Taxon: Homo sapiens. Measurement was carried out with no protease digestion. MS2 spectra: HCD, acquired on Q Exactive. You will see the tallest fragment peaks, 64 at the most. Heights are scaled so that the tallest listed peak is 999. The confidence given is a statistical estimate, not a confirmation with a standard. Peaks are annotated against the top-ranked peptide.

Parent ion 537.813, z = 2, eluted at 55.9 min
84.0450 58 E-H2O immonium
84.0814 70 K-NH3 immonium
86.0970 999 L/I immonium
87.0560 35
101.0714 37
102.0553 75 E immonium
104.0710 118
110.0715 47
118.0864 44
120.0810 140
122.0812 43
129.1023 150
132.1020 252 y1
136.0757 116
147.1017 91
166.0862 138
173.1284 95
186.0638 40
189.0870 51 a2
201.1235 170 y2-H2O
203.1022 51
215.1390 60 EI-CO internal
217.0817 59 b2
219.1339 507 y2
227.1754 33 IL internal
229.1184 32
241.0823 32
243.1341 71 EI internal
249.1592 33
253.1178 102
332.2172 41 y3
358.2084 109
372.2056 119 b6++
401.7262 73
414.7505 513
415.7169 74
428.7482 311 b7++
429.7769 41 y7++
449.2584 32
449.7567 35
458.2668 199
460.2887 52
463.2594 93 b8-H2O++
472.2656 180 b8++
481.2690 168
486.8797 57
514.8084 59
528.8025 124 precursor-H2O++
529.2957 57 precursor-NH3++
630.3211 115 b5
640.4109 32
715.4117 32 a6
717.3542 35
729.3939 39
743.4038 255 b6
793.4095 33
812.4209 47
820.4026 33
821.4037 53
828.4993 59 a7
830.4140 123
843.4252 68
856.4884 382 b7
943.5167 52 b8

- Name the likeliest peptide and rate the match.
  SERKEILSL, 0.95

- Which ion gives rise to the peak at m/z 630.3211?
  You are looking at b5 at m/z 630.3211, which corresponds to the first 5 residues (SERKE), charge 1+.